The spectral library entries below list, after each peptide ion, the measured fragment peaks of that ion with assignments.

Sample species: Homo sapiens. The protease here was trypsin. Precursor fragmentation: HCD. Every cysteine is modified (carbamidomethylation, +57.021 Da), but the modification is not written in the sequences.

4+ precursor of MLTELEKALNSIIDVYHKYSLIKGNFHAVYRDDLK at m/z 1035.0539
101.071   10.4
102.055   7.9 <imm. E>
104.053   12.5 <imm. M>
110.072   67.0 <imm. H>
120.081   43.5 <imm. F>
129.102   100.0 <y1-H2O+>
130.086   13.1 <y1-NH3+>
136.076   42.8 <imm. Y>
143.118   18.7 <int AV-CO>
147.113   20.8 <y1+>
157.133   8.2
159.091   16.1
169.133   8.7
171.113   12.6 <int AV>
172.116   14.9
173.129   11.3 <int SI-CO>
175.119   11.6
197.128   12.5 <int LT-H2O>
200.139   14.6 <int KA>
201.123   14.2 <int SI>
212.103   13.8
213.087   12.2 <int TE-H2O>
215.139   14.9 <int LT>
217.137   62.7 <a2+>
228.133   15.8 <int LN>
231.097   28.3 <int TE>
240.134   17.2
243.132   11.1 <int EL>
245.132   30.2 <b2+>
247.074   11.4
260.197   19.7 <y2+>
266.161   13.2 <int HK>
297.157   7.9
301.128   10.2 <int YH>
315.167   8.4 <y5-NH3++>
328.167   13.4 <b3-H2O+>
341.219   9.3
344.184   15.4 <int LTE>
346.178   20.3 <b3+>
360.158   25.3
457.211   14.9 <b4-H2O+>
473.234   11.1
475.222   14.5 <b4+>
718.362   8.6
781.902   8.9 <y13++>
809.412   16.9 <y6+>
856.462   8.3
908.487   14.5 <y7+>
916.486   14.3 <b8+>
938.504   7.9 <y16++>
979.524   25.4 <y8+>
1020.040   22.1 <y17++>
1075.578   11.6 <y18-NH3++>
1084.084   8.8 <y18++>
1084.590   18.9 <y18++ iso1>
1098.585   9.5 <y9-H2O+>
1116.579   16.8 <y9+>
1144.609   8.1
1152.625   9.0 <y19++>
1284.173   8.5
1341.196   10.8 <y22++>
1398.229   12.8
1434.721   19.4 <y12+>
1562.808   8.6 <y13+>
Chance of being right: 0.99

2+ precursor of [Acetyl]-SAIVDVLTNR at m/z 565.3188
110.072   1.6
120.082   4.1
127.088   7.2
129.103   4.2
136.077   2.1
155.083   24.6
173.094   16.3 <a2+>
175.120   7.4 <y1+>
183.078   66.8 <b2-H2O+>
185.166   10.7 <int IV-CO>
201.089   29.6 <b2+>
202.089   1.4 <b2+ iso1>
213.161   5.7 <int IV>
215.104   1.6 <int VD>
261.092   2.0
268.142   1.6
268.168   15.0
272.137   1.8 <y2-NH3+>
278.129   7.6
289.165   5.1 <y2+>
292.128   2.0
296.163   44.6 <b3-H2O+>
314.173   11.5 <b3+>
322.096   4.2
328.190   7.6 <int IVD>
339.122   5.6
356.158   4.2
372.265   1.6
373.187   4.2 <y3-NH3+>
390.213   20.6 <y3+>
395.233   4.3 <b4-H2O+>
405.907   1.7
488.244   1.9
503.297   31.4 <y4+>
508.243   7.9
510.262   7.7 <b5-H2O+>
514.267   1.4
528.275   1.9 <b5+>
533.271   1.5
535.275   4.1
535.770   3.3
536.279   13.9
542.279   7.7
544.281   20.4
548.775   4.6
557.290   17.8
557.783   21.2
583.247   6.0
602.367   45.3 <y5+>
610.334   1.4
624.343   3.5
700.366   1.8 <y6-NH3+>
711.300   6.7
717.395   99.5 <y6+>
756.365   1.7
773.387   10.4
799.433   2.1 <y7-NH3+>
810.370   6.1
816.464   100.0 <y7+>
886.470   3.9
929.550   55.7 <y8+>
975.470   1.5
985.549   1.5
1000.585   2.2 <y9+>
Chance of being right: 0.99

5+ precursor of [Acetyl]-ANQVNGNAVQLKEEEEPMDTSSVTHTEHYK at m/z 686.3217
102.055   16.8 <imm. E>
114.055   25.6 <b1+>
120.081   16.8
129.102   75.7 <y1-H2O+>
136.075   16.3 <imm. Y>
147.112   16.7 <y1+>
178.053   22.1
201.106   9.5
226.082   7.8
228.098   25.2 <b2+>
242.187   14.5 <int LK>
243.108   35.6 <int NQ>
245.124   20.2
258.108   9.6
262.056   16.8
310.177   15.4 <y2+>
356.155   47.2 <b3+>
357.068   9.1
386.166   9.5
430.088   8.5
431.085   23.7
432.246   19.8
455.223   26.4 <b4+>
457.077   9.3
544.917   100.0 <y14+++>
551.268   8.1 <y9++>
594.786   7.3 <y10++>
600.335   58.2
645.298   26.6 <y11++>
645.812   15.7
648.946   7.7
674.329   7.1
677.331   15.1 <y5+>
678.337   16.6
693.815   8.9 <y12-H2O++>
702.824   66.1 <y12++>
740.343   7.7 <b7+>
768.340   18.7 <y13++>
768.846   28.2 <y13++ iso1>
773.053   7.6
786.407   26.3
796.366   8.8 <y6-H2O+>
797.693   17.2
803.333   8.3
808.359   7.4 <y14-NH3++>
811.363   23.6 <b8+>
811.775   7.4
816.869   68.7 <y14++>
828.035   8.1
828.367   16.8
834.046   20.6
834.704   22.1
840.379   9.2
840.716   17.0
873.064   14.6 <y22+++>
873.440   44.0
873.900   7.7
886.402   16.3
889.907   7.8 <b16-NH3++>
890.401   18.1
908.863   27.2
911.432   7.3
915.428   14.2 <y7+>
986.506   21.5
Chance of being right: 0.99